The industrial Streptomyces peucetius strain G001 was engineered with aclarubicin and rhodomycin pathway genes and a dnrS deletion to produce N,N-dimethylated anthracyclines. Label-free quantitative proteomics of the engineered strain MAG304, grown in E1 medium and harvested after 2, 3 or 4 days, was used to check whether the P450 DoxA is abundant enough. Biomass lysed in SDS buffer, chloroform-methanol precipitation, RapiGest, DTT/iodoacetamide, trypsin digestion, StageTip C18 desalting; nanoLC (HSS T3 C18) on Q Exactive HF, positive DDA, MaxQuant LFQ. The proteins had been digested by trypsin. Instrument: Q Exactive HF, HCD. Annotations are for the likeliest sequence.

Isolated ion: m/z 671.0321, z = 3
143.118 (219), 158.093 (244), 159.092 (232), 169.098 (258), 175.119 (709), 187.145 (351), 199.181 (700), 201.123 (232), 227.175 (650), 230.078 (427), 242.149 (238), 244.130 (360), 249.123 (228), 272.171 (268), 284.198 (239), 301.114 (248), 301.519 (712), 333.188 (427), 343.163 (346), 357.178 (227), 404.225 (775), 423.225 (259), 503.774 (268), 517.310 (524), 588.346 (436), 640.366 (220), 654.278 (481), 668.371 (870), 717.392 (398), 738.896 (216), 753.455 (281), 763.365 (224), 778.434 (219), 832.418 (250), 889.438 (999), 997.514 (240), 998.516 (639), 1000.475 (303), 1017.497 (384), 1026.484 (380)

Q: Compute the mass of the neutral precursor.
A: Computed: 2010.074 Da. Method: (m/z − 1.00728) × 3.

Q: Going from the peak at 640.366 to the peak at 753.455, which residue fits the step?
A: The spacing comes out at 113.089. That corresponds to leucine or isoleucine (L/I), residue mass 113.084.

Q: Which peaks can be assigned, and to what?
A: 889.438: y9; 404.225: y4; 175.119: y1; 199.181: a2; 227.175: b2; 517.310: y5; 588.346: y6; 333.188: y3; 717.392: y7; 1017.497: y10; 1000.475: y10-NH3; 753.455: b7; 832.418: y8; 301.114: DQG internal; 158.093: y1-NH3; 284.198: GLL internal; 242.149: LQ internal; 357.178: LDQ internal; 640.366: b6

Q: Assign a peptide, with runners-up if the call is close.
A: LLLDQGLLQQGDEALAGTR
ID confidence: 99%
Not ruled out: none

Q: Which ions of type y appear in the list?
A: y1, y3, y4, y5, y6, y7, y8, y9 and y10.

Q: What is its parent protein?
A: NADH-quinone oxidoreductase (OGH68_21240, A0ABY6I9P7), residues 729 to 747.